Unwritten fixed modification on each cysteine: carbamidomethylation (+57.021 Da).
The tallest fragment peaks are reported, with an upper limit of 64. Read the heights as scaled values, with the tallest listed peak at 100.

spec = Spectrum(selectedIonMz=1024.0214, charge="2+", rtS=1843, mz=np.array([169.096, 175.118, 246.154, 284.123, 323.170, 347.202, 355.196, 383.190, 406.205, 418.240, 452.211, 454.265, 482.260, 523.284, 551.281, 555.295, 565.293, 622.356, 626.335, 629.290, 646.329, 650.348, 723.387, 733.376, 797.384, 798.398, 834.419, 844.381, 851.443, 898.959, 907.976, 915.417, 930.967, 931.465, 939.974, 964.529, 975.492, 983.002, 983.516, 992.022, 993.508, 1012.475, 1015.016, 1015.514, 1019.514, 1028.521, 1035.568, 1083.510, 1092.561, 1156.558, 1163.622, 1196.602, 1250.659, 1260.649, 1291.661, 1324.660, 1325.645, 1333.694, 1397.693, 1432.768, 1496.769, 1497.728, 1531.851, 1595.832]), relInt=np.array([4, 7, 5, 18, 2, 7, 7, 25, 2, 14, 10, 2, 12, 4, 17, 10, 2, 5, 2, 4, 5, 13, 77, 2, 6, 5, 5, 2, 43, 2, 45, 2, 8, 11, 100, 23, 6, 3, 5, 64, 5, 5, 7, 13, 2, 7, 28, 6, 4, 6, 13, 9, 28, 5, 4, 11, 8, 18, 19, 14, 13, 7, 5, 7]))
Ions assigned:
m/z 175.118: y1+
m/z 246.154: y2+
m/z 347.202: y3+
m/z 418.240: y4+
m/z 555.295: y5+
m/z 626.335: y6+
m/z 723.387: y7+
m/z 851.443: y8+
m/z 964.529: y9+
m/z 1035.568: y10+
m/z 1163.622: y11+
m/z 1250.659: y12+
m/z 1397.693: y13+
m/z 1496.769: y14+
m/z 1595.832: y15+
m/z 939.974: y18++
m/z 975.492: y19++
m/z 169.096: b2+
m/z 323.170: b4+
m/z 452.211: b5+
m/z 551.281: b6+
m/z 650.348: b7+
m/z 797.384: b8+
m/z 1012.475: b10+
m/z 1083.510: b11+
m/z 1196.602: b12+
m/z 1324.660: b13+
m/z 834.419: y8-NH3+
m/z 1333.694: y13-CH4SO+
m/z 1432.768: y14-CH4SO+
m/z 907.976: y18-CH4SO++
m/z 930.967: y18-H2O++
m/z 931.465: y18-NH3++
m/z 1019.514: b11-CH4SO+
m/z 1260.649: b13-CH4SO+
m/z 523.284: a6+
m/z 622.356: a7+
m/z 992.022: p-CH4SO++
m/z 1015.016: p-H2O++
m/z 1015.514: p-NH3++
m/z 284.123: int. PGE
m/z 383.190: int. PGEV
m/z 482.260: int. PGEVV
m/z 629.290: int. PGEVVM(+15.99)
Assignment: PAPGEVVM(+15.99)SQAIQPAHATAR
Match probability: 99%
Not ruled out: n/a
Explained intensity: 90%
From protein: Acetyl-coenzyme A thioesterase (ACOT12, Q8WYK0)
Protein positions: 4-23
Neutral mass: 2046.028 Da
Residues whose order the peaks leave open: P3-G4

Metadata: The sample originates from Homo sapiens. For digestion, trypsin was used. Dissociation method: HCD.